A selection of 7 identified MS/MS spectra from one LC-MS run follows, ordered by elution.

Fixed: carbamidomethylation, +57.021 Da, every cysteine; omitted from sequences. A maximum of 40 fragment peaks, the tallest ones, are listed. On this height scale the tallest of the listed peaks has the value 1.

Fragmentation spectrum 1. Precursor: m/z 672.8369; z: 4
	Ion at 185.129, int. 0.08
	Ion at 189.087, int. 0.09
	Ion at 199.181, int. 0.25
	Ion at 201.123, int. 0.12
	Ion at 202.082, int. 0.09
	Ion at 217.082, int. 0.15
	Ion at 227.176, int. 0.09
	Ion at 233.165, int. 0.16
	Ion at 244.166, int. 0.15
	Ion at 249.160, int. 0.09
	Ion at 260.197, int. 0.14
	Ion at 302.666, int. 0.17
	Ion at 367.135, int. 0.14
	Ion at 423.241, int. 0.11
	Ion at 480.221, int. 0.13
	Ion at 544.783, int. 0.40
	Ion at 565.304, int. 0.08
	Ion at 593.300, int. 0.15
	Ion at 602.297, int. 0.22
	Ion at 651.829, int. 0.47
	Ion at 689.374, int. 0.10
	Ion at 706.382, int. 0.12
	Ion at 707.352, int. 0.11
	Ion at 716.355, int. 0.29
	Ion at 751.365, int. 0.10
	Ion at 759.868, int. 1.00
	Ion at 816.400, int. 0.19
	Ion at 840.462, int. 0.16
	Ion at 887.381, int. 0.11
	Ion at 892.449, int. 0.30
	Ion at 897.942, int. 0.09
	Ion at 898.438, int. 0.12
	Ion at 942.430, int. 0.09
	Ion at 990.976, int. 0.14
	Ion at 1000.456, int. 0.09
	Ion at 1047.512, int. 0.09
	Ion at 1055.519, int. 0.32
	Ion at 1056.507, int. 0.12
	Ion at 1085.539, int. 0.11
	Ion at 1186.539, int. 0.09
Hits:
* LLNDHIADYLSEVDNERWQISR as its M+2 isotope [very high, 99%]
Elemental formula: C117H180N34O39
Taxon: Echinococcus multilocularis
Neutral mass: 2687.318 Da (M+2 peak)
What each peak is: 185.129 [internal-IA], 189.087 [internal-SE-CO], 199.181 [a2], 201.123 [internal-LS], 217.082 [internal-SE], 227.176 [b2], 367.135 [internal-NDH], 423.241 [y6²⁺], 480.221 [internal-LNDH], 544.783 [y8²⁺], 593.300 [b5], 602.297 [y9²⁺], 651.829 [y10²⁺], 689.374 [y5], 706.382 [b6], 707.352 [y11-H2O²⁺], 716.355 [y11²⁺], 751.365 [y12-NH3²⁺], 759.868 [y12²⁺], 816.400 [y13²⁺], 892.449 [b8], 897.942 [y14²⁺], 898.438 [y14²⁺+i], 990.976 [y16²⁺], 1047.512 [y17²⁺], 1055.519 [b9], 1186.539 [y9-NH3]

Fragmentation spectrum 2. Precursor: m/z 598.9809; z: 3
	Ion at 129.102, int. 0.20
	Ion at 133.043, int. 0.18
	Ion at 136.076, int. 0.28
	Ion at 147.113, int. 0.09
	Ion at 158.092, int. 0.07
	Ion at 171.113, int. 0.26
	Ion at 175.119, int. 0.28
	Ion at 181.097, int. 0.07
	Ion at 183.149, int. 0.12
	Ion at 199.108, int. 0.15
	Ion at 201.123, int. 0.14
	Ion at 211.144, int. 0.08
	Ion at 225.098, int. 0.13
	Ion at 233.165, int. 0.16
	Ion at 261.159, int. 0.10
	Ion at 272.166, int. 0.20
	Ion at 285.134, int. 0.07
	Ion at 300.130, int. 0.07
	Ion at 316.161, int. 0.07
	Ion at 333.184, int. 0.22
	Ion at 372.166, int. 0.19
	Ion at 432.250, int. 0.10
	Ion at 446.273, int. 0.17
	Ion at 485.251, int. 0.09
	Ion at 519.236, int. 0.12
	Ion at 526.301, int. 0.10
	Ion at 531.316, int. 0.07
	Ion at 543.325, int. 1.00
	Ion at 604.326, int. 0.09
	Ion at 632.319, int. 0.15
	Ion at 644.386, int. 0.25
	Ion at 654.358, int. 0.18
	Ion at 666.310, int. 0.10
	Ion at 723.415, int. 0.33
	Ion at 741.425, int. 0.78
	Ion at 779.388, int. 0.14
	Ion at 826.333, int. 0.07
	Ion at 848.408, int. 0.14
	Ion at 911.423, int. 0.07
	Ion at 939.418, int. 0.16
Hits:
* IFSHFFCLPTPLSAR as its M+2 isotope [very high, 99%]
Elemental formula: C85H125N21O20S
Taxon: Echinococcus multilocularis
Neutral mass: 1793.921 Da (M+2 peak)
What each peak is: 133.043 [imm C(cam)], 158.092 [y1-NH3], 171.113 [internal-PT-CO], 175.119 [y1], 181.097 [internal-PT-H2O], 183.149 [internal-LP-CO], 199.108 [internal-PT], 201.123 [internal-LS], 211.144 [internal-LP], 225.098 [internal-SH], 233.165 [a2], 261.159 [b2], 272.166 [y5²⁺], 285.134 [internal-HF], 316.161 [y3-NH3], 333.184 [y3], 372.166 [internal-FSH], 446.273 [y4], 485.251 [b4], 519.236 [internal-FSHF], 526.301 [y5-NH3], 543.325 [y5], 604.326 [a5], 632.319 [b5], 723.415 [y7-H2O], 741.425 [y7], 779.388 [b6], 911.423 [a7], 939.418 [b7]

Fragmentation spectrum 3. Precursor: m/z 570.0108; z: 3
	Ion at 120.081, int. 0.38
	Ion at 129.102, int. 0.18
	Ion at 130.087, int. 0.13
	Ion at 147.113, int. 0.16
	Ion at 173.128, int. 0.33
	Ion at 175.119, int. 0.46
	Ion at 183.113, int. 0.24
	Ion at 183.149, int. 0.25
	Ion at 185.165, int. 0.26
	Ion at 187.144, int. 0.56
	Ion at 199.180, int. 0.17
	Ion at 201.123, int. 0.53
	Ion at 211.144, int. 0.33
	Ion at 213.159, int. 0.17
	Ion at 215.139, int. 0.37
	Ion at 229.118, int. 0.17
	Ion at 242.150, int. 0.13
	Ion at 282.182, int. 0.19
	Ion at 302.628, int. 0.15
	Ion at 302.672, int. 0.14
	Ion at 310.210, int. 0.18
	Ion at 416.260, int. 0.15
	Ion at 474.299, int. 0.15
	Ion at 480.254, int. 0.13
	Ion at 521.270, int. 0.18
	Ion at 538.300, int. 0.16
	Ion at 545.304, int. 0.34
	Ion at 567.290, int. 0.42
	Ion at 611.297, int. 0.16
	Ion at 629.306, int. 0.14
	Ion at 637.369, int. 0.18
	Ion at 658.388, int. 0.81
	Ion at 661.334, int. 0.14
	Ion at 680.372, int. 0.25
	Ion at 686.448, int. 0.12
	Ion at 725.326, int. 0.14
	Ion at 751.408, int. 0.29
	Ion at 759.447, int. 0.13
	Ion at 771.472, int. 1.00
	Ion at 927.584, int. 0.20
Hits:
* ISVPLVNNVILEQIR as its M+1 isotope [high, 90%]
Elemental formula: C77H135N21O22
Taxon: Echinococcus multilocularis
Neutral mass: 1707.011 Da (M+1 peak)
What each peak is: 173.128 [a2], 175.119 [y1], 183.113 [b2-H2O], 201.123 [b2], 282.182 [b3-H2O], 310.210 [internal-VPL], 416.260 [y3], 538.300 [internal-PLVNN], 545.304 [y4], 637.369 [internal-PLVNNV], 658.388 [y5], 771.472 [y6]

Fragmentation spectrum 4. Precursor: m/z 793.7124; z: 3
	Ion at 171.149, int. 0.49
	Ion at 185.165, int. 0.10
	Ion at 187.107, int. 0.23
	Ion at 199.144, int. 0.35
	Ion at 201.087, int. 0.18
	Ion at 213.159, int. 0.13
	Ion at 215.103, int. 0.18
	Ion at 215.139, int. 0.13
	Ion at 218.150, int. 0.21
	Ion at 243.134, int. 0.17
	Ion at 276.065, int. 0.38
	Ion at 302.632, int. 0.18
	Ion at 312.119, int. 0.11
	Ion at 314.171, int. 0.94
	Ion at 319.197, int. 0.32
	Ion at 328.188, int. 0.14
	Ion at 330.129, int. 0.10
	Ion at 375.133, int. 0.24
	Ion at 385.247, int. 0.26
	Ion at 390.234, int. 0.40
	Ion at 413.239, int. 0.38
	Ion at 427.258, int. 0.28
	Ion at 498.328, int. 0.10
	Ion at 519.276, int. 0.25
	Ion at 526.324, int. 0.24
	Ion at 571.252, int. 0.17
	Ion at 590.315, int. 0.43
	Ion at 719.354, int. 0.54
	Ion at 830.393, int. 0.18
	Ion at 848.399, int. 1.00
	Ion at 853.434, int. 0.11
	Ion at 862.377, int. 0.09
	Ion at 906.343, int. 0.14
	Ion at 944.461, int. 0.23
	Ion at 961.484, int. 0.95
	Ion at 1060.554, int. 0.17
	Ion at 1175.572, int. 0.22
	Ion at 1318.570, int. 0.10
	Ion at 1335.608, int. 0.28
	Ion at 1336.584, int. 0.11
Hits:
* VVDVLGSNCVCDVIEEAEATAK as its M+1 isotope [very high, 98%]
Elemental formula: C98H164N26O38S2
Taxon: Echinococcus multilocularis
Neutral mass: 2378.115 Da (M+1 peak)
What each peak is: 171.149 [a2], 185.165 [internal-VL-CO], 187.107 [y4-NH3²⁺], 199.144 [b2], 201.087 [internal-EA], 213.159 [internal-VL], 215.103 [internal-VD], 215.139 [internal-IE-CO], 218.150 [y2], 243.134 [internal-IE], 276.065 [internal-CD], 312.119 [internal-EEA-H2O], 314.171 [b3], 319.197 [y3], 328.188 [internal-DVL], 330.129 [internal-EEA], 375.133 [internal-VCD], 385.247 [a4], 390.234 [y4], 413.239 [b4], 427.258 [internal-VDVL], 498.328 [a5], 519.276 [y5], 526.324 [b5], 590.315 [y6], 719.354 [y7], 830.393 [y8-H2O], 848.399 [y8], 961.484 [y9], 1060.554 [y10], 1175.572 [y11], 1318.570 [b12], 1335.608 [y12]

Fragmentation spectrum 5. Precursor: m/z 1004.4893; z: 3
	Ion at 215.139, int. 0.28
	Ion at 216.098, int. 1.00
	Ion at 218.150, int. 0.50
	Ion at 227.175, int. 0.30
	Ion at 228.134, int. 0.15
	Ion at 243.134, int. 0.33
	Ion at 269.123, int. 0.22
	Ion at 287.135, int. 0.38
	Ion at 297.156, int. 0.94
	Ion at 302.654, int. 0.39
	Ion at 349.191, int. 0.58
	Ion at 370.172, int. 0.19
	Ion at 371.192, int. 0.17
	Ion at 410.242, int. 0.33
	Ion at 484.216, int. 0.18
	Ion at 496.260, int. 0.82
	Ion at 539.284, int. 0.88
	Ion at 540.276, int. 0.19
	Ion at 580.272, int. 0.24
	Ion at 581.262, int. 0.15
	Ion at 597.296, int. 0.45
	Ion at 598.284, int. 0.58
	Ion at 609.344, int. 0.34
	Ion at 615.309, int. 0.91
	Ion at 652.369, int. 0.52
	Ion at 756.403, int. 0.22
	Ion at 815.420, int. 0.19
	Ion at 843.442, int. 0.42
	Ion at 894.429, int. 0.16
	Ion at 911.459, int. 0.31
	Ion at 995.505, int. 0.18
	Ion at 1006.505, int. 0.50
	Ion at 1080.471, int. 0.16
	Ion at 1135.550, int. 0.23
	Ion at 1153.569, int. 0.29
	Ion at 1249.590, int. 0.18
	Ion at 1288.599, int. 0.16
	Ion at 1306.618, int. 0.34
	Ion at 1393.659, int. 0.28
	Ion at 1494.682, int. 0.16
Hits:
* NTATNLPAQIEIYSTSGNEYSFLFMAK as its M+1 isotope [very high, 99%]
Elemental formula: C135H204N32O44S
Taxon: Echinococcus multilocularis
Neutral mass: 3010.446 Da (M+1 peak)
What each peak is: 215.139 [internal-IE-CO], 216.098 [b2], 218.150 [y2], 228.134 [internal-NL], 243.134 [internal-IE], 269.123 [b3-H2O], 287.135 [b3], 297.156 [internal-PAQ], 349.191 [y3], 370.172 [b4-H2O], 371.192 [internal-QIE], 410.242 [internal-LPAQ], 484.216 [b5-H2O], 496.260 [y4], 539.284 [internal-PAQIE], 597.296 [b6-H2O], 598.284 [b6-NH3], 609.344 [y5], 615.309 [b6], 652.369 [internal-PAQIEI], 756.403 [y6], 843.442 [y7], 894.429 [b9-NH3], 911.459 [b9], 1006.505 [y8], 1135.550 [y9], 1249.590 [y10], 1288.599 [y11-H2O], 1306.618 [y11], 1393.659 [y12], 1494.682 [y13]

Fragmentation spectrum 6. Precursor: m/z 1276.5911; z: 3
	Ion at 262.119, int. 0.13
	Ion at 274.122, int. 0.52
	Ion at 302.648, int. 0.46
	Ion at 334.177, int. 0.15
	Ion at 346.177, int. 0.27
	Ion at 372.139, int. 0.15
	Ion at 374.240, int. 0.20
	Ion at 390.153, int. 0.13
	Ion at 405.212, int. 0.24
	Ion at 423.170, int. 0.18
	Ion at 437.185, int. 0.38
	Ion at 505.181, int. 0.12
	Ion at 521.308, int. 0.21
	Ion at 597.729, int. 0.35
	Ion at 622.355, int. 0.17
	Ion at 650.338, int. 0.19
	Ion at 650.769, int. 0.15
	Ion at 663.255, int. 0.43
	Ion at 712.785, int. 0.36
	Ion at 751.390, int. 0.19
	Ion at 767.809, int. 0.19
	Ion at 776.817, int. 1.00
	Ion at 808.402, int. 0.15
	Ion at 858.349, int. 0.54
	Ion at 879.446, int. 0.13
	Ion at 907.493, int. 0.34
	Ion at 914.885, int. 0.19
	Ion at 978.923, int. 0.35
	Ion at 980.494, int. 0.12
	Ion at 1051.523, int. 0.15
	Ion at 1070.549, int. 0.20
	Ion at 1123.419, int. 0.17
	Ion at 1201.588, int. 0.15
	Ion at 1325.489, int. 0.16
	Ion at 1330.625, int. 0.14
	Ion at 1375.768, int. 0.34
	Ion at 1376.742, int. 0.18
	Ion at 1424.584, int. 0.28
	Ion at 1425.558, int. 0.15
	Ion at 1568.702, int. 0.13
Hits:
* DHHDMSREDAMVQYLQIAQDLEMYGVETFNIK as its M+1 isotope [very high, 98%]
Elemental formula: C165H252N44O55S3
Taxon: Echinococcus multilocularis
Neutral mass: 3826.751 Da (M+1 peak)
What each peak is: 262.119 [internal-FN], 372.139 [b3-H2O], 374.240 [y3], 390.153 [b3], 405.212 [internal-QYL], 505.181 [b4], 521.308 [y4], 597.729 [b10²⁺], 622.355 [y5], 663.255 [b11²⁺], 712.785 [b12²⁺], 751.390 [y6], 767.809 [b13-H2O²⁺], 776.817 [b13²⁺], 858.349 [b14²⁺], 907.493 [y8], 914.885 [b15²⁺], 978.923 [b16²⁺], 1070.549 [y9], 1123.419 [b9], 1201.588 [y10], 1325.489 [b11], 1330.625 [y11], 1424.584 [b12]

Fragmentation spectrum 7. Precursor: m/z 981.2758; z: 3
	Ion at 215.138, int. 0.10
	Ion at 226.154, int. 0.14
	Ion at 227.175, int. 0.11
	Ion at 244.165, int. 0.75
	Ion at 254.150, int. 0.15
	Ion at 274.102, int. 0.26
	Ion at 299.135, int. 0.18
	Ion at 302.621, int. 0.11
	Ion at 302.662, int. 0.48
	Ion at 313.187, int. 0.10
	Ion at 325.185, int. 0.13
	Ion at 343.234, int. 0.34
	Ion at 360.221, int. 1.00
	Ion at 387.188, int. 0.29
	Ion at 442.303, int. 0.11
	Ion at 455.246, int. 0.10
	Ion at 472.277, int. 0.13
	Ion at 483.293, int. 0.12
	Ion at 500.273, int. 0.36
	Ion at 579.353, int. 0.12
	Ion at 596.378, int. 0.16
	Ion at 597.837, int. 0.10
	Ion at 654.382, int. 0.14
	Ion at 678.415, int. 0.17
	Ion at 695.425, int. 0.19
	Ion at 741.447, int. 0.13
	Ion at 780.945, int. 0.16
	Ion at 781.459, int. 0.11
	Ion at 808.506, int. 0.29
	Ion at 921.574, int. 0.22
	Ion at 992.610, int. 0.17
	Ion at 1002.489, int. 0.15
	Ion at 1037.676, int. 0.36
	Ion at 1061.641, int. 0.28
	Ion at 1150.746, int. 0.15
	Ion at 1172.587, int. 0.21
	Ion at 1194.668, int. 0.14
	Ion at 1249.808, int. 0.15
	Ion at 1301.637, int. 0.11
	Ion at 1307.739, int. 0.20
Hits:
* SGELLPNLKELILASIVLGNVVLLVVPK as its M+1 isotope [high, 90%]
Elemental formula: C138H242N32O37
Taxon: Echinococcus multilocularis
Neutral mass: 2940.806 Da (M+1 peak)
What each peak is: 226.154 [y2-H2O], 227.175 [internal-LL], 244.165 [y2], 274.102 [b3], 313.187 [internal-NVV], 325.185 [internal-LPN], 343.234 [y3], 387.188 [b4], 442.303 [y4], 472.277 [a5], 500.273 [b5], 597.837 [b11²⁺], 654.382 [b12²⁺], 780.945 [b15-H2O²⁺], 781.459 [b15-NH3²⁺], 1037.676 [y10], 1150.746 [y11], 1194.668 [b11], 1249.808 [y12], 1307.739 [b12]

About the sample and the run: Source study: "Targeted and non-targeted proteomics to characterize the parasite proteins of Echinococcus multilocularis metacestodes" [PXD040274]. Sample source (organism): Echinococcus multilocularis. Cleaved with trypsin. Fragmentation was carried out by HCD.